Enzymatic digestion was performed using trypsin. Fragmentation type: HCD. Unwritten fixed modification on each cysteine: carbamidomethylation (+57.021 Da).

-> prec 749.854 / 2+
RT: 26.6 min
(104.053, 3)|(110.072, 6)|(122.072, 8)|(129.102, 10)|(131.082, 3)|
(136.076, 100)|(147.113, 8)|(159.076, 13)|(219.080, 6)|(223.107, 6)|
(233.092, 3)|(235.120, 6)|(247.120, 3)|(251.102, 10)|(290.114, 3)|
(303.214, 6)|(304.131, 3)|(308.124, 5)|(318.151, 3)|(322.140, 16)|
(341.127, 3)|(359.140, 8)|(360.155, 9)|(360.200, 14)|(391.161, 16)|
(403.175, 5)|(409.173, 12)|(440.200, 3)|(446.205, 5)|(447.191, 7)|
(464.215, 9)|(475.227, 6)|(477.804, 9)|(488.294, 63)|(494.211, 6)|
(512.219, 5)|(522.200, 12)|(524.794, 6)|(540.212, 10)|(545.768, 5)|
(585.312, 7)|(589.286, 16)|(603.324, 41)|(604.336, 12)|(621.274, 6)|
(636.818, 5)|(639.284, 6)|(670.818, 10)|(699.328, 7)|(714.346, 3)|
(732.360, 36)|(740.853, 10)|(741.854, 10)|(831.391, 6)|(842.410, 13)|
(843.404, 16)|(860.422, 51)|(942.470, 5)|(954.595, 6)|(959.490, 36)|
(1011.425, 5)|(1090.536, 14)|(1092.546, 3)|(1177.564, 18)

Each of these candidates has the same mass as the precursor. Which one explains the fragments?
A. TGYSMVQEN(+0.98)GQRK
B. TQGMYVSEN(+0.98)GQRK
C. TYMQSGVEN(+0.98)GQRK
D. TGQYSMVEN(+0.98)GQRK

The answer is A, TGYSMVQEN(+0.98)GQRK. The number of matched b and y ions is 18 for A, 7 for B, 7 for C and 9 for D.

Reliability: 0.99
Labelled peaks: 104.053 -> imm M | 129.102 -> y1-H2O+ | 131.082 -> a2+ | 136.076 -> imm Y | 147.113 -> y1+ | 159.076 -> b2+ | 219.080 -> SM internal | 223.107 -> YS-CO internal | 233.092 -> YS-H2O internal | 251.102 -> YS internal | 290.114 -> GYS-H2O internal | 303.214 -> y2+ | 304.131 -> b3-H2O+ | 308.124 -> GYS internal | 318.151 -> SMV internal | 322.140 -> b3+ | 391.161 -> b4-H2O+ | 409.173 -> b4+ | 446.205 -> SMVQ internal | 488.294 -> y4+ | 512.219 -> a5+ | 522.200 -> b5-H2O+ | 540.212 -> b5+ | 545.768 -> y9++ | 589.286 -> y10++ | 603.324 -> y5+ | 621.274 -> b6-H2O+ | 639.284 -> b6+ | 670.818 -> y11++ | 699.328 -> y12++ | 714.346 -> y6-H2O+ | 732.360 -> y6+ | 740.853 -> precursor-H2O++ | 842.410 -> y7-H2O+ | 843.404 -> y7-NH3+ | 860.422 -> y7+ | 942.470 -> y8-NH3+ | 959.490 -> y8+ | 1090.536 -> y9+ | 1177.564 -> y10+